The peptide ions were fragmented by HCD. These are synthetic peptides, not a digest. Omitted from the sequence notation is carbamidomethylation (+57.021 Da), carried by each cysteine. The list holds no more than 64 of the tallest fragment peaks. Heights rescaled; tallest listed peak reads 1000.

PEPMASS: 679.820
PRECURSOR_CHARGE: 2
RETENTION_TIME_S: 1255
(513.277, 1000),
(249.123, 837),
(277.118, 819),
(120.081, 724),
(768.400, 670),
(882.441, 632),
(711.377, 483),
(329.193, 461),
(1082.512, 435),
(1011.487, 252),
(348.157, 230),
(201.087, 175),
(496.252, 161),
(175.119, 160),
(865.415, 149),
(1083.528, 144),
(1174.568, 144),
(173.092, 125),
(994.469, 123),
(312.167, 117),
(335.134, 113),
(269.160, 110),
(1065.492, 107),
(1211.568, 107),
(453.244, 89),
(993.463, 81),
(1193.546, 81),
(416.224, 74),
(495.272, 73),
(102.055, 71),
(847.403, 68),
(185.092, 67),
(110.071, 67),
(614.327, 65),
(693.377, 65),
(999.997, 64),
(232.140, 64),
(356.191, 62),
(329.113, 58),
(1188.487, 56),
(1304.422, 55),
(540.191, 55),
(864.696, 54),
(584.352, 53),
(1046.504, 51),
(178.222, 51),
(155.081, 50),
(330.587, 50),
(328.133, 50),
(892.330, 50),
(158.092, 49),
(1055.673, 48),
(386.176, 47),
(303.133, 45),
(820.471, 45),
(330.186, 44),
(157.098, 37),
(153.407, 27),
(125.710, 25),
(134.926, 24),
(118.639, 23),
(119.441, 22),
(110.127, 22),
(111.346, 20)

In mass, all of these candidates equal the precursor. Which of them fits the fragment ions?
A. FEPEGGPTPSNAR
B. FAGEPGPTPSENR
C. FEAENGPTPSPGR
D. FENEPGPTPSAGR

(C)

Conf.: 0.99
Peak assignments:
  513.277 y5
  249.123 a2
  277.118 b2
  120.081 Imm-F
  768.400 y8
  882.441 y9
  711.377 y7
  329.193 y3
  1082.512 y11
  1011.487 y10
  348.157 b3
  201.087 int. EA
  496.252 y5-NH3
  175.119 y1
  865.415 y9-NH3
  173.092 int. EA-CO
  312.167 y3-NH3
  1065.492 y11-NH3
  1211.568 y12
  1193.546 y12-H2O
  416.224 y4
  495.272 y5-H2O
  102.055 Imm-E
  185.092 int. PS
  614.327 y6
  232.140 y2
  356.191 y7²⁺
  155.081 int. GP
  158.092 y1-NH3
  157.098 int. PS-CO